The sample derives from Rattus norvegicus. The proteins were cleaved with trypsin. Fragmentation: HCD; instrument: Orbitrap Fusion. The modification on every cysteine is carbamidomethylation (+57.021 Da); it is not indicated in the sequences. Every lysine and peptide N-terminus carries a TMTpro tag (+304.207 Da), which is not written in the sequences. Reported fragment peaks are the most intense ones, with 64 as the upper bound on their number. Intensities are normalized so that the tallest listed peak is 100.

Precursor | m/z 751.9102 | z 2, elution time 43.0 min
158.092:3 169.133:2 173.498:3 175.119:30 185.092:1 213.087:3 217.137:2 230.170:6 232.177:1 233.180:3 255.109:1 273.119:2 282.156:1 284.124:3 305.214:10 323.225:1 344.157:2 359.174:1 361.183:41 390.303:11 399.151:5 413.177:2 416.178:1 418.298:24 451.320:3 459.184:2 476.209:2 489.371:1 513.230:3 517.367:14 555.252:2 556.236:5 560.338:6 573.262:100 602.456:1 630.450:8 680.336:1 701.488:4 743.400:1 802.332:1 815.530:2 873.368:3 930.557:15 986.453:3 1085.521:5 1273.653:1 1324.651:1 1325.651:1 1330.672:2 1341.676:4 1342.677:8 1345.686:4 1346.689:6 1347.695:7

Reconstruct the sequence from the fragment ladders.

The precursor appears at m/z 751.9102 with charge 2+; its neutral mass is 1501.806 Da.

y-ion ladder, read starting at the C-terminus, from H2O plus a proton (19.018):
y1 175.119: +156.101 = R
y? 361.183: +186.064 = a gap that could be W, or A + D, or E + G
y? 476.209: +115.026 = D
y? 573.262: +97.053 = P
y? 802.332: +229.070 = a gap that could be D + N
y? 873.368: +71.036 = A
y? 986.453: +113.085 = L/I
y? 1085.521: +99.068 = V
Going from the last y ion to the whole peptide (MH+): 417.29 = L/I with the terminal +304.21

b series, N-terminal end first, starting from the mass of a proton (1.007):
b1 418.298: +417.291 = L/I with the terminal +304.21
b2 517.367: +99.069 = V
b3 630.450: +113.083 = L/I
b4 701.488: +71.038 = A
b5 815.530: +114.042 = N
b6 930.557: +115.027 = D

Sequence with mass gaps: LVLANDPD[186.064]R. I and L are not distinguished.

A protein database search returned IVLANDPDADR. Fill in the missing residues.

Gap 186.064 -> AD (186.064)
Whole peptide: calculated 1501.806 Da, measured 1501.806.

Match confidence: high, 99%
Matched peaks:
* 158.092 = y1-NH3
* 175.119 = y1
* 185.092 = DP-CO internal
* 213.087 = DP internal
* 273.119 = y2-NH3
* 284.124 = PDA internal
* 305.214 = whole tag
* 344.157 = y3-NH3
* 361.183 = y3
* 390.303 = a1
* 399.151 = DPDA internal
* 418.298 = b1
* 459.184 = y4-NH3
* 476.209 = y4
* 489.371 = a2
* 517.367 = b2
* 555.252 = y5-H2O
* 556.236 = y5-NH3
* 573.262 = y5
* 602.456 = a3
* 630.450 = b3
* 701.488 = b4
* 743.400 = parent-NH3++
* 802.332 = y7
* 815.530 = b5
* 873.368 = y8
* 930.557 = b6
* 986.453 = y9
* 1085.521 = y10